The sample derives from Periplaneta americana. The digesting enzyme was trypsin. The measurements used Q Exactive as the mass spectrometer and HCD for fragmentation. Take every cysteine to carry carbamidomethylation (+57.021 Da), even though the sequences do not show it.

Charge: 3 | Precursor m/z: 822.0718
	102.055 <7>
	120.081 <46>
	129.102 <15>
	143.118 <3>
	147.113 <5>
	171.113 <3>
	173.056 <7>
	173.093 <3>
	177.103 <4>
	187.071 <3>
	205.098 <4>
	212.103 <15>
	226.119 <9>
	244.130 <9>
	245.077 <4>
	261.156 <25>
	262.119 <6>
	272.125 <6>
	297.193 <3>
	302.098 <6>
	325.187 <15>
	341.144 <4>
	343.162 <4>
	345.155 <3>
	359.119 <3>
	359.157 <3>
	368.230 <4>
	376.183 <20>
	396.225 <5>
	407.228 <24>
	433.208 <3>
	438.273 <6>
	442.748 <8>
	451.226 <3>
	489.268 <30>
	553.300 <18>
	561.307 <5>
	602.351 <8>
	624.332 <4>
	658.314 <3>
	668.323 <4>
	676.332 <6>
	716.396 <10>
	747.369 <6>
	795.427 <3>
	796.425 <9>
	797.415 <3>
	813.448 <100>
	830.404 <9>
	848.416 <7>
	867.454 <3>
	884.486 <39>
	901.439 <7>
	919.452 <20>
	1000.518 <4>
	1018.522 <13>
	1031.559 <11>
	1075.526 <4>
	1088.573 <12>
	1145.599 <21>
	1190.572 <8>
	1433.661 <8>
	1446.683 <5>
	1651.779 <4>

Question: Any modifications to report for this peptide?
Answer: No reportable modification.

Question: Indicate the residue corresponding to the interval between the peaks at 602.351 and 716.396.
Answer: Difference 114.045, in line with asparagine (N) (residue mass 114.043).

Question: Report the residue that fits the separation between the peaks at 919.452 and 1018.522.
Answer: The match is valine (V): gap 99.070, residue mass 99.068.

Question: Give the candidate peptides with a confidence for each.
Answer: DKFGLDATAVGDEGGFAPNILDNK [almost certain]

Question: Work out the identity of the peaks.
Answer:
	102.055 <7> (imm(E))
	120.081 <46> (imm(F))
	129.102 <15> (y1-H2O)
	143.118 <3> (internal GL-CO)
	147.113 <5> (y1)
	171.113 <3> (internal GL)
	173.056 <7> (internal GD)
	173.093 <3> (internal AT)
	177.103 <4> (internal FG-CO)
	187.071 <3> (internal DA)
	205.098 <4> (internal FG)
	212.103 <15> (internal PN)
	226.119 <9> (b2-H2O)
	244.130 <9> (b2)
	245.077 <4> (internal DE)
	261.156 <25> (y2)
	262.119 <6> (internal GGF)
	272.125 <6> (internal VGD)
	297.193 <3> (?)
	302.098 <6> (internal GDE)
	325.187 <15> (internal PNI)
	341.144 <4> (?)
	343.162 <4> (internal LDN)
	345.155 <3> (?)
	359.119 <3> (internal GDEG)
	359.157 <3> (y3-NH3)
	368.230 <4> (?)
	376.183 <20> (y3)
	396.225 <5> (internal APNI)
	407.228 <24> (y7++)
	433.208 <3> (internal FGLD)
	438.273 <6> (internal PNIL)
	442.748 <8> (y8++)
	451.226 <3> (b9-H2O++)
	489.268 <30> (y4)
	553.300 <18> (internal PNILD)
	561.307 <5> (b5)
	602.351 <8> (y5)
	624.332 <4> (?)
	658.314 <3> (b6-H2O)
	668.323 <4> (?)
	676.332 <6> (b6)
	716.396 <10> (y6)
	747.369 <6> (b7)
	795.427 <3> (?)
	796.425 <9> (y7-NH3)
	797.415 <3> (?)
	813.448 <100> (y7)
	830.404 <9> (b8-H2O)
	848.416 <7> (b8)
	867.454 <3> (y8-NH3)
	884.486 <39> (y8)
	901.439 <7> (b9-H2O)
	919.452 <20> (b9)
	1000.518 <4> (b10-H2O)
	1018.522 <13> (b10)
	1031.559 <11> (y9)
	1075.526 <4> (?)
	1088.573 <12> (y10)
	1145.599 <21> (y11)
	1190.572 <8> (b12)
	1433.661 <8> (b15)
	1446.683 <5> (y14)
	1651.779 <4> (?)

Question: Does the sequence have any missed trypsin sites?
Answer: 1 (after K2).